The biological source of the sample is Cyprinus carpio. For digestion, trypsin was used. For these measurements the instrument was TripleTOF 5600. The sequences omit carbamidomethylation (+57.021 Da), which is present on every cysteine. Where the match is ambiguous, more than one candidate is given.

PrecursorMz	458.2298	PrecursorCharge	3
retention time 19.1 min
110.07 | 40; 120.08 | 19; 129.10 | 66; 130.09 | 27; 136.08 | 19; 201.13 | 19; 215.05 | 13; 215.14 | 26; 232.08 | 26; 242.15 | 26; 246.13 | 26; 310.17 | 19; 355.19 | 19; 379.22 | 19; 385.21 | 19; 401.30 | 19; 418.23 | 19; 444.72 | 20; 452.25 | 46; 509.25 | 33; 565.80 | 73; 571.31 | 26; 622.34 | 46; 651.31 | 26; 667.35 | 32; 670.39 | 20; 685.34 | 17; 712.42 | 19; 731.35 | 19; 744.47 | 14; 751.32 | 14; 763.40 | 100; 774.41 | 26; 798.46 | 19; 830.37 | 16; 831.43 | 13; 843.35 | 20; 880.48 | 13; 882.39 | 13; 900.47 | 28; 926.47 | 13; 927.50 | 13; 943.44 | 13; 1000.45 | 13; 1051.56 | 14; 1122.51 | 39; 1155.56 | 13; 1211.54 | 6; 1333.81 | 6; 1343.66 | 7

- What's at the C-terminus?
  Lysine, i.e. K.

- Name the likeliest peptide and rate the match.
  ACLQHPDVAAYK - 99%

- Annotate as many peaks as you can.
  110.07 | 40 imm H; 120.08 | 19 unknown; 129.10 | 66 y1-H2O; 130.09 | 27 y1-NH3; 136.08 | 19 imm Y; 201.13 | 19 unknown; 215.05 | 13 unknown; 215.14 | 26 unknown; 232.08 | 26 b2; 242.15 | 26 unknown; 246.13 | 26 unknown; 310.17 | 19 y2; 355.19 | 19 unknown; 379.22 | 19 unknown; 385.21 | 19 unknown; 401.30 | 19 unknown; 418.23 | 19 unknown; 444.72 | 20 unknown; 452.25 | 46 y4; 509.25 | 33 unknown; 565.80 | 73 unknown; 571.31 | 26 y10++; 622.34 | 46 unknown; 651.31 | 26 y11++; 667.35 | 32 unknown; 670.39 | 20 unknown; 685.34 | 17 unknown; 712.42 | 19 unknown; 731.35 | 19 unknown; 744.47 | 14 unknown; 751.32 | 14 unknown; 763.40 | 100 y7; 774.41 | 26 unknown; 798.46 | 19 unknown; 830.37 | 16 unknown; 831.43 | 13 unknown; 843.35 | 20 unknown; 880.48 | 13 unknown; 882.39 | 13 unknown; 900.47 | 28 y8; 926.47 | 13 unknown; 927.50 | 13 unknown; 943.44 | 13 unknown; 1000.45 | 13 unknown; 1051.56 | 14 unknown; 1122.51 | 39 unknown; 1155.56 | 13 unknown; 1211.54 | 6 unknown; 1333.81 | 6 unknown; 1343.66 | 7 unknown

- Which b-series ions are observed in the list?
  b2.

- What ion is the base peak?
  m/z 763.40 is due to y7, that is, the last 7 residues (PDVAAYK), charge 1+.

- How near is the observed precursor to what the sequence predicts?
  Theoretical m/z = 458.2274, thus error = +5.1 ppm.